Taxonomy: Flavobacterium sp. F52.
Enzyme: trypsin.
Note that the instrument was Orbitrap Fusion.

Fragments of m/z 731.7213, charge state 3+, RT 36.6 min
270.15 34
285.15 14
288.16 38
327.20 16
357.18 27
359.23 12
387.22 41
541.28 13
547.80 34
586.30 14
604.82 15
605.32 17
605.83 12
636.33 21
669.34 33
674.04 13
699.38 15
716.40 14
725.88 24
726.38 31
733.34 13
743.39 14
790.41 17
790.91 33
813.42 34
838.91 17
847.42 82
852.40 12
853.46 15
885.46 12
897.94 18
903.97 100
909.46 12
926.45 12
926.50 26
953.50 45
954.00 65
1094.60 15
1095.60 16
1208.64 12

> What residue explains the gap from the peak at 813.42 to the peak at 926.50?
Here the gap is 113.08, a match for leucine or isoleucine (L/I) with its residue mass of 113.08.

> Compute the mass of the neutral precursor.
With 1.00728 as the proton mass, (m/z − 1.00728) × 3 = 2192.142 Da.

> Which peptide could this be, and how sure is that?
SSIVLNEIENPALNINSTHK, probability 0.99

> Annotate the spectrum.
| m/z | ion |
|---|---|
| 903.97 | y16 2+ |
| 847.42 | y15 2+ |
| 954.00 | y17 2+ M+1 |
| 953.50 | y17 2+ |
| 387.22 | b4 |
| 288.16 | b3 |
| 270.15 | b3-H2O |
| 547.80 | y10 2+ |
| 813.42 | y7 |
| 669.34 | y12 2+ |
| 790.91 | y14 2+ M+1 |
| 726.38 | y13 2+ M+1 |
| 357.18 | LNE internal |
| 926.50 | y8 |
| 725.88 | y13 2+ |
| 790.41 | y14 2+ |
| 838.91 | y15-NH3 2+ |
| 605.32 | y11 2+ M+1 |
| 327.20 | VLN internal |
| 1095.60 | y10 M+1 |
| 1094.60 | y10 |
| 699.38 | y6 |
| 604.82 | y11 2+ |
| 743.39 | b7 |
| 586.30 | y5 |
| 359.23 | a4 |
| 1208.64 | y11 |